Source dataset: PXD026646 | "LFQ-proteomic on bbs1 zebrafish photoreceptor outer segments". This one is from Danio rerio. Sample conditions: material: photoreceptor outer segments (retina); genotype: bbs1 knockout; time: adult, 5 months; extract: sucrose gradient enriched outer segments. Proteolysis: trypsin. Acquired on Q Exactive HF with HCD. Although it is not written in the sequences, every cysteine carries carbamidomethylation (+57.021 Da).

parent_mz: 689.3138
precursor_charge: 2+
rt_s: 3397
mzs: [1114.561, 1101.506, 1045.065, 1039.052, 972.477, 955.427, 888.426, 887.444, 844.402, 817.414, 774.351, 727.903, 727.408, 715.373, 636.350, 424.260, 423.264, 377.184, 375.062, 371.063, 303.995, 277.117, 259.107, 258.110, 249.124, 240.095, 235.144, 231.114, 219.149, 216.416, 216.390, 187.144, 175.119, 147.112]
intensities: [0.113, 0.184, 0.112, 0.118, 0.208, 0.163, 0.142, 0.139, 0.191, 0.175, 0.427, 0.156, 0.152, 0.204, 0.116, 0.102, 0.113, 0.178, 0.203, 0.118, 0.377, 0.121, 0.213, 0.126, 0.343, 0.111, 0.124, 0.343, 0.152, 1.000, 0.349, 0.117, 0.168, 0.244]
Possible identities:
1) EFEQEEYYLK - very high, 99%
Molecular formula: C64H88N12O22
Mass error: -0.4 ppm
Intensity explained: 28%
Bond coverage: 6 of 9
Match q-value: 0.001
Protein's organism: Danio rerio
Order taken from the database: E1-F2, E6-Y7, Y8-L9
Ions assigned:
249.124 a2
147.112 y1
259.107 b2-H2O
972.477 y7
715.373 y5
844.402 y6
1101.506 y8
955.427 y7-NH3
277.117 b2
423.264 y3